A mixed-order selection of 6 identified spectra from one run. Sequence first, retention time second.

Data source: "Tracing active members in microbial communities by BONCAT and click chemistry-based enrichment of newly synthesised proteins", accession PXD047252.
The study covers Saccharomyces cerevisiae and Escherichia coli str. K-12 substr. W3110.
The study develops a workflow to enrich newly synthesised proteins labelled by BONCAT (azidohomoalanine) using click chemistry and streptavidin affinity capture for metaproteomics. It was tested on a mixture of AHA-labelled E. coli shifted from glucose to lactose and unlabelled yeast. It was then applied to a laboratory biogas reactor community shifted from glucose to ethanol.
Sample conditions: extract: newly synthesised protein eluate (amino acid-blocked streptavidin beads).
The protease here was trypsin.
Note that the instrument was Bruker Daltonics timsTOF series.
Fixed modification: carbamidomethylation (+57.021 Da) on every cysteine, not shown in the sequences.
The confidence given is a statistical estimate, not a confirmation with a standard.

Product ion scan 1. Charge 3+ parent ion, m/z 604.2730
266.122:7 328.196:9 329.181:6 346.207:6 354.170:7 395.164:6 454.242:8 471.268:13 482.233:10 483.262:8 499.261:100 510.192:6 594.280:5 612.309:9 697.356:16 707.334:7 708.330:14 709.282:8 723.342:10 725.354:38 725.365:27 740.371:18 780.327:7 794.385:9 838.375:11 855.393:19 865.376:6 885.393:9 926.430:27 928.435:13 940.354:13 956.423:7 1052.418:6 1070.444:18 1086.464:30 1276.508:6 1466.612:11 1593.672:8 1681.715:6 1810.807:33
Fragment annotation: 266.122: internal-HQ, 328.196: y3-H2O, 329.181: y3-NH3, 346.207: y3, 395.164: internal-QEH, 471.268: a4, 482.233: b4-NH3, 483.262: y4, 499.261: b4, 510.192: internal-DQEH, 612.309: y5, 697.356: a6, 708.330: b6-NH3, 723.342: y6-NH3, 725.354: b6, 740.371: y6, 838.375: y7-NH3, 855.393: y7, 885.393: b7, 926.430: y8, 956.423: b8, 1086.464: y9, 1593.672: b13, 1810.807: precursor
Proposed sequence: LRDNPECADQEHQAK
Match confidence: 99%
Elution time: 13.2 minutes

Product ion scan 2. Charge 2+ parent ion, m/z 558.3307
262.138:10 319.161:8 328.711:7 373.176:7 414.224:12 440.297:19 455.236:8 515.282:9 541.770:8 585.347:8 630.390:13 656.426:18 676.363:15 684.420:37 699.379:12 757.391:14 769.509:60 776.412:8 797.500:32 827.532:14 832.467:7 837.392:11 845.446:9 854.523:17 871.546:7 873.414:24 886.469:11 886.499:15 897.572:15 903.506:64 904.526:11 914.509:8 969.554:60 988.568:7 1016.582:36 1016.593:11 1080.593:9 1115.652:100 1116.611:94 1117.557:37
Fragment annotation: 262.138: y2, 319.161: y3, 440.297: b4, 656.426: a6, 676.363: y6, 684.420: b6, 769.509: a7, 797.500: b7, 832.467: y7, 854.523: b8, 886.469: y8-NH3, 903.506: y8, 969.554: b9, 1016.593: y9, 1115.652: precursor
Proposed sequence: VIARPFIGDK
Match confidence: 99%
Elution time: 22.5 minutes

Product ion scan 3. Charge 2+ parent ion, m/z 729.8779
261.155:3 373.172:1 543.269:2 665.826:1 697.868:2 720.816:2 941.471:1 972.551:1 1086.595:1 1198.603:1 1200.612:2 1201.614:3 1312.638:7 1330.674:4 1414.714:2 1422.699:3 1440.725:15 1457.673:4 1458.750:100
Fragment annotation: 261.155: y2, 373.172: b3, 543.269: b9++, 665.826: y11++, 972.551: y8, 1086.595: y9, 1198.603: b10, 1201.614: y10, 1312.638: b11, 1330.674: y11, 1458.750: precursor
Proposed sequence: KEDNELREALNK
Match confidence: 99%
Elution time: 17.2 minutes

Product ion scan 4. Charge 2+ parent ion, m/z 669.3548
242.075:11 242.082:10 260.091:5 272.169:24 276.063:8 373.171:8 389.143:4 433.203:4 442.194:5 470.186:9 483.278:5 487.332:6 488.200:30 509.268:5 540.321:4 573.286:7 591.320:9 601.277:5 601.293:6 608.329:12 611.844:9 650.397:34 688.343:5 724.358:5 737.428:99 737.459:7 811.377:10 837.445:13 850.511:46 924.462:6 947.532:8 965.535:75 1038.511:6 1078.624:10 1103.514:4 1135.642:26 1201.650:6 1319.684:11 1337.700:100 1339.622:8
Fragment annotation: 242.075: b3-H2O, 260.091: b3, 373.171: b4, 470.186: b5-H2O, 483.278: y8++, 487.332: y4, 488.200: b5, 573.286: a6, 601.277: b6, 611.844: y11++, 650.397: y5, 737.428: y6, 850.511: y7, 947.532: y8-H2O, 965.535: y8, 1078.624: y9, 1135.642: y10, 1337.700: precursor
Proposed sequence: DSGLDISYALRK
Match confidence: 99%
Elution time: 30.2 minutes

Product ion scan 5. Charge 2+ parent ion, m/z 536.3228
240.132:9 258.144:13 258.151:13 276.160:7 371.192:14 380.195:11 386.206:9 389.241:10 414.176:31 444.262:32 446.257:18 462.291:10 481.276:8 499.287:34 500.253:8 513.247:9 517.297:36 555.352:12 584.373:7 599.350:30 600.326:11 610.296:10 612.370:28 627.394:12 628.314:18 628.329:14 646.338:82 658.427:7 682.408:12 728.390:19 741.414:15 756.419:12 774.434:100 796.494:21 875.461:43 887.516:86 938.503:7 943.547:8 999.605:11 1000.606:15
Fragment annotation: 258.144: y2-H2O, 276.160: y2, 371.192: internal-EAGL, 386.206: internal-KEAG, 389.241: y3, 444.262: y8++, 446.257: y4, 499.287: y5-H2O, 517.297: y5, 555.352: b5, 628.329: y6-H2O, 646.338: y6, 756.419: y7-H2O, 774.434: y7, 796.494: b8, 887.516: y8, 1000.606: y9
Proposed sequence: ALLKEAGLEK
Match confidence: 99%
Another precursor seems to contribute: VVFEHITTK, charge 2, m/z 537.30; its peaks: 462.291: y4, 599.350: y5, 728.390: y6, 875.461: y7
Elution time: 20.9 minutes

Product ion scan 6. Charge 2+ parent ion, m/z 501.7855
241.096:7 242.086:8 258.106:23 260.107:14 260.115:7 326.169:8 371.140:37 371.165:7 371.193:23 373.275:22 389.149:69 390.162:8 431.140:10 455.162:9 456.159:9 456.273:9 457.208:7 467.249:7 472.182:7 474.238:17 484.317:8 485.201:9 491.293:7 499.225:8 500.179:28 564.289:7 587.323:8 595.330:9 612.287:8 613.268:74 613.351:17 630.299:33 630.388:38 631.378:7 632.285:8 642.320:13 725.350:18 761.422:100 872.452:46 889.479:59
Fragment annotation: 258.106: internal-QE, 260.107: internal-QM, 371.140: internal-MQE-H2O, 371.193: internal-QEL, 373.275: y3, 389.149: internal-MQE, 484.317: y4-H2O, 612.287: b5-H2O, 613.268: b5-NH3, 613.351: y5-NH3, 630.299: b5, 630.388: y5, 761.422: y6, 872.452: y7-NH3, 889.479: y7
Proposed sequence: IQMQELIK
Match confidence: 99%
Elution time: 29.0 minutes